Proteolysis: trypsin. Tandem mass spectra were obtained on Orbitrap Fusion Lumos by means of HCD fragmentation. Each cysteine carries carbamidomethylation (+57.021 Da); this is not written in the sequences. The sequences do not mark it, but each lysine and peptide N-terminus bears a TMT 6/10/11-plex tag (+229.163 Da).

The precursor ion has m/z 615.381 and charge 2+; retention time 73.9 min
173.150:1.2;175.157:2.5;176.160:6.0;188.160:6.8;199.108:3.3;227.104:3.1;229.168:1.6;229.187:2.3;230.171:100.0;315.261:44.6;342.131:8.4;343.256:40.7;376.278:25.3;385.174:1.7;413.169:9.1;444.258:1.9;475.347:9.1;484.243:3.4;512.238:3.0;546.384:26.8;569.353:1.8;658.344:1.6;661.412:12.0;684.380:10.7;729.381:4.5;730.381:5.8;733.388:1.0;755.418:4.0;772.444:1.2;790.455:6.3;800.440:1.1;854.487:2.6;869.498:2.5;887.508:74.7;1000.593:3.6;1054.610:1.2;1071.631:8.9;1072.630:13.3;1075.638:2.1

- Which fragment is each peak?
  376.278 → y1
475.347 → y2
546.384 → y3
661.412 → y4
790.455 → y5
887.508 → y6
444.258 → y6++
343.256 → b1
569.353 → b3
684.380 → b4
755.418 → b5
854.487 → b6
772.444 → y5-H2O
869.498 → y6-H2O
315.261 → a1
199.108 → internal PE-CO
227.104 → internal PE
342.131 → internal PED
413.169 → internal PEDA
512.238 → internal PEDAV
230.171 → cleaved tag

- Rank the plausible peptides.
  IPEDAVK
Conf.: almost certain

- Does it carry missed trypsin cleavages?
  No, none.